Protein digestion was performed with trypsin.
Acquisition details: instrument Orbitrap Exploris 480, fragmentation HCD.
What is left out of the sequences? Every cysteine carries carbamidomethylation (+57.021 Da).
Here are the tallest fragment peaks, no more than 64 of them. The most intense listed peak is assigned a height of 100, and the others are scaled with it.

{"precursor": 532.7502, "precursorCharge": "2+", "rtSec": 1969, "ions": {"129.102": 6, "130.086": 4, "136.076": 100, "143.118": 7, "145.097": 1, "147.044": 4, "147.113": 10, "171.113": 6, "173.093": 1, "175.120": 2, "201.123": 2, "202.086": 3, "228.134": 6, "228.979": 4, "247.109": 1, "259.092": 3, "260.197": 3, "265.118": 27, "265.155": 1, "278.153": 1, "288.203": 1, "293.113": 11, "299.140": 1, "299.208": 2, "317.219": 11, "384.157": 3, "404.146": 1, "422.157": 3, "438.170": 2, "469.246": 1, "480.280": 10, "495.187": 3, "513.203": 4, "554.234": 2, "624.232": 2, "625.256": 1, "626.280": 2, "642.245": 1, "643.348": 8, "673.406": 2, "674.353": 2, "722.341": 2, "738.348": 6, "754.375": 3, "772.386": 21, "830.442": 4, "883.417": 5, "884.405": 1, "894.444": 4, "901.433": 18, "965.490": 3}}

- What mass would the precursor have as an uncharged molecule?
  Evaluating 2 × (m/z − 1.00728) gives 1063.486 Da.

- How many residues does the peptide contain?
  The peptide is 8 residues long.

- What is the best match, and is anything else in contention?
  - YEEYYGIK (confident)

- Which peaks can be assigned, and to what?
  147.113 y1, 260.197 y2, 317.219 y3, 480.280 y4, 643.348 y5, 772.386 y6, 901.433 y7, 293.113 b2, 422.157 b3, 129.102 y1-H2O, 130.086 y1-NH3, 299.208 y3-H2O, 754.375 y6-H2O, 883.417 y7-H2O, 884.405 y7-NH3, 404.146 b3-H2O, 265.118 a2, 143.118 internal-GI-CO, 171.113 internal-GI, 259.092 internal-EE, 384.157 internal-YYG, 136.076 imm. Y

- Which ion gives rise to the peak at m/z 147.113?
  The peak at m/z 147.113 is assigned to y1, which represents the last residue (K), charge 1+.

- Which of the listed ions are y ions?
  y1, y2, y3, y4, y5, y6 and y7.